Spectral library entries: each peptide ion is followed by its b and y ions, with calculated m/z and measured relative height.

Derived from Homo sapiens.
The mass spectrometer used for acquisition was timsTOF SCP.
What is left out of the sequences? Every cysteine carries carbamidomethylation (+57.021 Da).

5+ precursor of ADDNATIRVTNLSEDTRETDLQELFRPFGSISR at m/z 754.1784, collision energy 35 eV
416.141 38 b4
429.209 86 b8^2
487.178 89 b5
529.267 100 b10^2
763.410 38 y7
775.428 93 y13^2
1052.001 56 b19^2
1057.527 68 b10

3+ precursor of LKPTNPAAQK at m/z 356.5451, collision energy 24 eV
275.171 20 y2
339.239 91 b3
346.208 68 y3
417.246 86 y4
440.287 77 b4
514.298 67 y5
554.330 70 b5
628.341 26 y6
651.382 100 b6
729.389 61 y7
826.442 59 y8

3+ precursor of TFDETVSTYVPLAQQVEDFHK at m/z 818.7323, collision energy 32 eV
364.150 41 b3
493.193 26 b4
551.270 65 y9^2
594.241 40 b5
656.338 52 y11^2
675.310 20 y5
693.309 31 b6
705.872 52 y12^2
774.378 44 y6
787.404 56 y13^2
837.928 18 y14^2
881.444 100 y15^2
930.978 45 y16^2
981.502 36 y17^2
1046.023 38 y18^2
1103.537 64 y19^2

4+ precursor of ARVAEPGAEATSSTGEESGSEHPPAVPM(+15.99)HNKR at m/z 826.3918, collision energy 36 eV
417.257 40 y3
441.227 100 b9^2
476.746 43 b10^2
527.270 63 b11^2
527.294 63 b5
614.302 36 b13^2
664.826 67 b14^2
681.368 68 b7
752.405 31 b8
758.378 69 y13^2
786.889 98 y14^2
798.404 66 y6
822.379 67 b17^2
830.405 61 y15^2
865.895 74 b18^2
881.448 53 b9
894.926 58 y16^2
952.485 36 b10
959.447 74 y17^2
987.958 73 y18^2
1038.482 69 y19^2
1053.532 54 b11
1081.998 65 y20^2
1125.514 17 y21^2
1140.564 9 b12
1176.038 78 y22^2

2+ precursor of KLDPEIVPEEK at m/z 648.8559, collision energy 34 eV
242.186 27 b2
276.155 35 y2
357.213 86 b3
405.198 23 y3
502.251 75 y4
583.309 36 b5
601.319 100 y5
696.393 46 b6
714.403 22 y6
795.461 58 b7
940.499 26 y8
1055.526 37 y9
1150.599 28 b10
1168.610 11 y10

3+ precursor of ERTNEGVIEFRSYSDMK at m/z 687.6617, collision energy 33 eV
278.153 100 y2
344.156 73 b6^2
393.180 76 y3
501.242 38 b4
517.242 72 y8^2
630.284 47 b5
643.276 48 y5
687.840 49 y11^2
786.374 38 b7
834.902 78 b14^2
888.417 86 y15^2
892.416 85 b15^2

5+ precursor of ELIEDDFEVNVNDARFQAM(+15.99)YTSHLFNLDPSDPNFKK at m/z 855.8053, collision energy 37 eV
243.134 56 b2
356.218 30 b3
466.745 100 y8^2
485.261 39 b4
600.288 27 b5
633.372 74 y5
748.399 44 y6
835.431 28 y7
836.428 39 y14^2
862.383 31 b7
932.484 37 y8
991.425 34 b8
1085.517 33 y18^2
1090.494 58 b9
1421.706 31 y12

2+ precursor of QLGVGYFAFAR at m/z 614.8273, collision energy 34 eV
464.262 100 y4
774.393 67 y6
831.415 76 y7
930.483 100 y8
987.505 56 y9

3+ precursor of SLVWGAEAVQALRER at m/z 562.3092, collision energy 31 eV
300.192 43 b3
304.162 5 y2
322.696 60 y5^2
460.263 37 y3
471.778 34 y8^2
536.299 32 y9^2
543.293 31 b5
571.817 60 y10^2
573.347 25 y4
600.328 100 y11^2
693.368 47 y12^2
742.902 58 y13^2
772.442 26 y6
1199.649 22 y11